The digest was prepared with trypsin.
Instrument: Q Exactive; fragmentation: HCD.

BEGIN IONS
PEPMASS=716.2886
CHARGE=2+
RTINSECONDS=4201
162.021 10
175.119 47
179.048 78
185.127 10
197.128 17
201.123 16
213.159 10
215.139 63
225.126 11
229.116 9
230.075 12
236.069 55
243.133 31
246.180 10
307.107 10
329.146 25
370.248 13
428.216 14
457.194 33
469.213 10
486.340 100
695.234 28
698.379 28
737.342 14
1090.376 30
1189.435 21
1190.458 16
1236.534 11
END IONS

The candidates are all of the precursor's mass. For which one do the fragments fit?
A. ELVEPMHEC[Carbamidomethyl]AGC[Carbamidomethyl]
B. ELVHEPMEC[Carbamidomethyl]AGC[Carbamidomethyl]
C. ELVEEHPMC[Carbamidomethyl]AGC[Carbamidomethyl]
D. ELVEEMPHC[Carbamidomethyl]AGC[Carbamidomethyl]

Answer: C, ELVEEHPMC[Carbamidomethyl]AGC[Carbamidomethyl]. Number of matched b and y ions: 6 for A, 6 for B, 8 for C and 6 for D.

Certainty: very high
Peak labels: 179.048 [y_1]; 201.123 [int VE-CO]; 213.159 [int LV]; 215.139 [a_2]; 225.126 [b_2-H2O]; 229.116 [int VE]; 236.069 [y_2]; 243.133 [b_2]; 307.107 [y_3]; 695.234 [y_6]; 737.342 [b_6]; 1090.376 [y_9]; 1189.435 [y_10]